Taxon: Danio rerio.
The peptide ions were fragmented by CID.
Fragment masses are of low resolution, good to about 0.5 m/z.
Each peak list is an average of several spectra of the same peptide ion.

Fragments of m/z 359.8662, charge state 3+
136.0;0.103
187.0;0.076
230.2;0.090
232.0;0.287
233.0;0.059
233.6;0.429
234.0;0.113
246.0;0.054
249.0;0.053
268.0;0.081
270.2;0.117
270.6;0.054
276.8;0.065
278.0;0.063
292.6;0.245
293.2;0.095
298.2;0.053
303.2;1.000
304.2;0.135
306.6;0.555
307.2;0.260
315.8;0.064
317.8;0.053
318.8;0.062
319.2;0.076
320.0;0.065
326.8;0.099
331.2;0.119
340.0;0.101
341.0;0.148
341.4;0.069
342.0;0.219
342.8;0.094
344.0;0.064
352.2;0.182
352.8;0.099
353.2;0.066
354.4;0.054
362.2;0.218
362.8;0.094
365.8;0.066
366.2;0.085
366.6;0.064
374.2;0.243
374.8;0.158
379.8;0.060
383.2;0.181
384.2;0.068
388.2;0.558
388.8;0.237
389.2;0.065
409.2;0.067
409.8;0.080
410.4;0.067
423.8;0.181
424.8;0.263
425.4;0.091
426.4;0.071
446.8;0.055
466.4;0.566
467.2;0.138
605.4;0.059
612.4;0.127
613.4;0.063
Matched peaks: 136.0 is imm Y | 230.2 is b2 | 232.0 is y2 | 233.6 is y4^2+ | 303.2 is y3 | 306.6 is b5^2+ | 326.8 is y5^2+ | 388.2 is b6^2+ | 423.8 is b7^2+ | 424.8 is y7^2+ | 466.4 is y4 | 467.2 is y4 isotope | 612.4 is b5 | 613.4 is b5 isotope
Candidate: TKPVWYAGR (prob. 0.99)
Elemental formula: C51H76N14O12
Matched intensity: 47%
Residues the ladder does not order: T1-K2, P3-V4, G8-R9